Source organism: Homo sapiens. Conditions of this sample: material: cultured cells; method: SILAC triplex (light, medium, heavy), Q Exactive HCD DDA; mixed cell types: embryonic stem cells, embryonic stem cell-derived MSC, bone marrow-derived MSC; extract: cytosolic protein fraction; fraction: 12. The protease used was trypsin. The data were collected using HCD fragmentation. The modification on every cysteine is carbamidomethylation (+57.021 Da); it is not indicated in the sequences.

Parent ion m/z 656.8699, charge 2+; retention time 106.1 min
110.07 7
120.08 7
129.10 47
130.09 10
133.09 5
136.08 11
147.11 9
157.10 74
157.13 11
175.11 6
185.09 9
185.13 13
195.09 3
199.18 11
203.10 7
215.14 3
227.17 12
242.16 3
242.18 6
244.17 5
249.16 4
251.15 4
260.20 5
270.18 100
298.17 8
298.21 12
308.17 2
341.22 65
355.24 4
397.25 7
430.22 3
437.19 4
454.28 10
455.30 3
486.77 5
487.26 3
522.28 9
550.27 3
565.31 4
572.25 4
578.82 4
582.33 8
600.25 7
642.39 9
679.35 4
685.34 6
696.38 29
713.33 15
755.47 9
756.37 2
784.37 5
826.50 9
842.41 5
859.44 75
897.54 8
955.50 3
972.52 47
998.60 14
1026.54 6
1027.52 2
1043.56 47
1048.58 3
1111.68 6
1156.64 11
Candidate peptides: {"(+43.01)-LLALYNQGHIK": "99%"}
Mods: carbamylation on the N-terminus
Elemental formula: C60H97N17O16
Error: -3.6 ppm
Backbone bonds with an ion: 10 of 10
Source protein: Synaptic vesicle membrane protein VAT-1 homolog (VAT1, Q99536)
Residues: 345-355
Measured neutral mass: 1311.725 Da
Peak identities:
mz,ion
147.11,y1
260.20,y2
397.25,y3
454.28,y4
582.33,y5
696.38,y6
859.44,y7
430.22,y7 2+
972.52,y8
486.77,y8 2+
1043.56,y9
522.28,y9 2+
1156.64,y10
578.82,y10 2+
157.10,b1
270.18,b2
341.22,b3
130.09,y1-NH3
565.31,y5-NH3
679.35,y6-NH3
842.41,y7-NH3
955.50,y8-NH3
1026.54,y9-NH3
129.10,a1
242.18,a2
157.13,internal-LA-CO
185.13,internal-LA
195.09,internal-GH
251.15,internal-HI
298.21,internal-LAL
308.17,internal-GHI
437.19,internal-NQGH
110.07,imm(H)
136.08,imm(Y)